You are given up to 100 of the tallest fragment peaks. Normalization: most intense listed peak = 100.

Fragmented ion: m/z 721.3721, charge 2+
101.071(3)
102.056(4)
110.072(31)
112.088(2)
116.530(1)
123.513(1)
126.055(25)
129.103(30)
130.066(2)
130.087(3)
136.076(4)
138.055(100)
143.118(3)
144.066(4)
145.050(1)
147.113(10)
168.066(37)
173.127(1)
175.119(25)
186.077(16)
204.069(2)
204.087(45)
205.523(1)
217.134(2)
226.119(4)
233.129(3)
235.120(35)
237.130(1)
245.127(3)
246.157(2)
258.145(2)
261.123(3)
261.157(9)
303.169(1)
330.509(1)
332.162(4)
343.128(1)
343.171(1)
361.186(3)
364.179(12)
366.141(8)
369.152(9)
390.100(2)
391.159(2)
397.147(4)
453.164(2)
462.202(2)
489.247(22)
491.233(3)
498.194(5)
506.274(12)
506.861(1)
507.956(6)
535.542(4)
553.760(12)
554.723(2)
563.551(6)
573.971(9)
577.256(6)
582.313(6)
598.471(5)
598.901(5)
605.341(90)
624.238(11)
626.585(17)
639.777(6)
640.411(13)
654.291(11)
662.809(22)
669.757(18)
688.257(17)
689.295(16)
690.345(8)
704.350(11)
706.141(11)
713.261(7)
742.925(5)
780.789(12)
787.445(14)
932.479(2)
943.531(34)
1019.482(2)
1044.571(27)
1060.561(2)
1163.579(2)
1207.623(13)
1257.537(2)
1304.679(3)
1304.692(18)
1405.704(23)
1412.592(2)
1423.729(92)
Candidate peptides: {"HPFSLQKDEVNK": "highly likely, 90%"}
Modified residues: none; Formula: C64H100N18O20; Error: -4.5 ppm; Backbone bonds with an ion: 6 of 11; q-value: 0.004; Neutral mass: 1440.730 Da
Identified fragments: immonium Q at 101.071; immonium E at 102.056; immonium H at 110.072; y1-H2O at 129.103; y1-NH3 at 130.087; y1 at 147.113; b2 at 235.120; y2 at 261.157; b3-H2O at 364.179; b5 at 582.313; y9 at 1060.561; b10-H2O at 1163.579; y10 at 1207.623; y11 at 1304.679

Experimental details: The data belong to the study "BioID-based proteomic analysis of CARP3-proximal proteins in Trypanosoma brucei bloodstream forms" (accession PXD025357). The sample derives from Trypanosoma brucei. Recorded for this sample: material: cells; time: bloodstream form. Proteolysis was carried out with trypsin. Measured on Q Exactive. Where isotope peaks gave a fragment's charge, it was converted to its singly charged m/z.